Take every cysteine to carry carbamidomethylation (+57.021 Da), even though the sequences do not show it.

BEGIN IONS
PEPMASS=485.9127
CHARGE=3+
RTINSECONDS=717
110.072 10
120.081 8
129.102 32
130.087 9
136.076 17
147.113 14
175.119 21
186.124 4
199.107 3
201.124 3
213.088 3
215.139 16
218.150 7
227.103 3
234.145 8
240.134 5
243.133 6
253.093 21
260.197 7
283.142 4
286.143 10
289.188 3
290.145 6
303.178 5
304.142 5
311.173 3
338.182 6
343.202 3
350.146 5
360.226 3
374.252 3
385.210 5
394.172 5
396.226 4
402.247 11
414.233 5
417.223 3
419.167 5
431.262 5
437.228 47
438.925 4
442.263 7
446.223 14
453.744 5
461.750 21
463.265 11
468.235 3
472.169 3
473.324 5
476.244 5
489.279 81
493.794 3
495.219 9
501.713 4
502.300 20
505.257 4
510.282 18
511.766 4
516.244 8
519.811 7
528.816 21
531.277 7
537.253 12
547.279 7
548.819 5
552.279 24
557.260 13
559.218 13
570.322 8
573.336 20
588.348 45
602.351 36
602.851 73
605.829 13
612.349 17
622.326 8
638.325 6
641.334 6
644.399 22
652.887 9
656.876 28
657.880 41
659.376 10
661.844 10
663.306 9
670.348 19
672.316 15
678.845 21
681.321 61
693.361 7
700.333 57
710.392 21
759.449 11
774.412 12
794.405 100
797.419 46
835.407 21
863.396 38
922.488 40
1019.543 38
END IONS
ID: SPHDPKLEDVYR
Conf.: near certain, 99%
Could also be: none found
Chemical formula: C64H98N18O21
Calculated monoisotopic mass: 1454.7154 Da
Mass error: +0.6 ppm
Backbone bonds with an ion: 7 of 11
Neutral mass: 1454.716 Da
Residues the ladder does not order: S1-D4, D9-V10
Ion assignments: y6 (794.405), y5 (681.321), y7 (922.488), y8 (1019.543), y4 (552.279), y1 (175.119), y7 2+ (461.750), y8 2+ (510.282), imm(Y) (136.076), imm(H) (110.072), y5-H2O (663.306), y2 (338.182), b3-H2O (304.142), b4-H2O (419.167), int. PHD (350.146)

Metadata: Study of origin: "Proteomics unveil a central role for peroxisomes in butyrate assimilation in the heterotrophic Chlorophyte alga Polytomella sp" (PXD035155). In terms of species, the sample is from Polytomella sp. SAG 198.80. Experimental condition: strain: SAG 198.80; material: cells; medium: HBP medium with butyrate (1 gC/L); time: exponential growth phase. Digestion enzyme: trypsin. Instrument | Q Exactive HF.